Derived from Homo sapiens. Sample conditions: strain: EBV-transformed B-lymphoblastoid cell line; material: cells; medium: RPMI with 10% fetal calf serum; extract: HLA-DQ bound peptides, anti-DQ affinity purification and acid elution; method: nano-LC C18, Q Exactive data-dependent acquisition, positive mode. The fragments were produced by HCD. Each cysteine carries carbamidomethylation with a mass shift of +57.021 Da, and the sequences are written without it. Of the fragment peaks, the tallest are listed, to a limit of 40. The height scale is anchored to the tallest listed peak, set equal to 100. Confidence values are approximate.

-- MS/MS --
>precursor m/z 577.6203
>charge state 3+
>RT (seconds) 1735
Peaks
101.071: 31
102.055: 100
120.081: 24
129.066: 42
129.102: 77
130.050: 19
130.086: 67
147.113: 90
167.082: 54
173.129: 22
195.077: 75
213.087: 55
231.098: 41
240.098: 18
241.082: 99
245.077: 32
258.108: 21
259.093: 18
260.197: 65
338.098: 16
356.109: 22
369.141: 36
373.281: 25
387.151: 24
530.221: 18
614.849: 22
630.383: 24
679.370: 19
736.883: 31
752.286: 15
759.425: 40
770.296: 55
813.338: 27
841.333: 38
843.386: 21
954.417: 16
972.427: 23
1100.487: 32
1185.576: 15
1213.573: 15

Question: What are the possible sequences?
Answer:
- EEDEERALEEQLLK: 99%

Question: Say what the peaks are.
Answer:
mz,ion
101.071,imm. Q
102.055,a1
129.102,y1-H2O
130.086,y1-NH3
147.113,y1
231.098,a2
240.098,int EQ-H2O
241.082,b2-H2O
245.077,int ED
258.108,int EQ
259.093,b2
260.197,y2
356.109,b3-H2O
369.141,int EEQ-H2O
373.281,y3
387.151,int EEQ
530.221,int DEER
614.849,y10 2+
630.383,y5
679.370,y11 2+
736.883,y12 2+
759.425,y6
770.296,b6-H2O
841.333,b7-H2O
954.417,b8-H2O
972.427,b8

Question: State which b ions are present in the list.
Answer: b2 and b8.